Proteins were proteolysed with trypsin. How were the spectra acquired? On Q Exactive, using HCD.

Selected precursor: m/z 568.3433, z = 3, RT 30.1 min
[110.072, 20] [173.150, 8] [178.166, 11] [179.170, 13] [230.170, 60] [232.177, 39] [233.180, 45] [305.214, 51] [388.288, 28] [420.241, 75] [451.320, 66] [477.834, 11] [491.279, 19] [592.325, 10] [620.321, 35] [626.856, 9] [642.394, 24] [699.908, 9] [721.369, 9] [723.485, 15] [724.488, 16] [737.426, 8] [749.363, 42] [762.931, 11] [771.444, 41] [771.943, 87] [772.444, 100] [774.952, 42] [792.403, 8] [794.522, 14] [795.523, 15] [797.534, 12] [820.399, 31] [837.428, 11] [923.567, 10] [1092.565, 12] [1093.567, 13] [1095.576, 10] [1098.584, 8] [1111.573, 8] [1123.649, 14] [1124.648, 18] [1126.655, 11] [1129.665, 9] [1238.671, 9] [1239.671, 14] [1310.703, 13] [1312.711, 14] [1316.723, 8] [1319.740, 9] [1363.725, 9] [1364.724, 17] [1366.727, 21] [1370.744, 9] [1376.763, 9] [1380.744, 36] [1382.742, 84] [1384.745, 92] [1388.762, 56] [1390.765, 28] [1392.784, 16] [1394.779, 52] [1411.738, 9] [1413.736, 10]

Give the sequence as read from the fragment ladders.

Taking the precursor at m/z 568.3433 with its charge of 3+, we get a neutral mass of 1702.008 Da.

Beginning at a proton (1.007), read the b ions from the N-terminus:
b1 420.241: +419.234 = D with the terminal +304.21
b2 491.279: +71.038 = A
b3 620.321: +129.042 = E
b4 749.363: +129.042 = E
b5 820.399: +71.036 = A
Last b -> MH+ - H2O (whole peptide): 864.61 = a mass that would fit K(+304.21) + K(+304.21)

From these steps alone: [+304.2071]-DAEEA(864.61 Da).

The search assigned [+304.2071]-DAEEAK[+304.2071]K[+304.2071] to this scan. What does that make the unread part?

The gap of 864.61 is K[+304.2071]K[+304.2071], calculated 864.604.
Whole peptide: calculated 1702.008 Da, measured 1702.008.

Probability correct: 99%
Annotated peaks:
ion	m/z
cleaved tag	305.214
b1	420.241
y1	451.320
y3^2	477.834
b2	491.279
a3	592.325
b3	620.321
b6^2	626.856
y6^2	642.394
a4	721.369
b4	749.363
a5	792.403
b5	820.399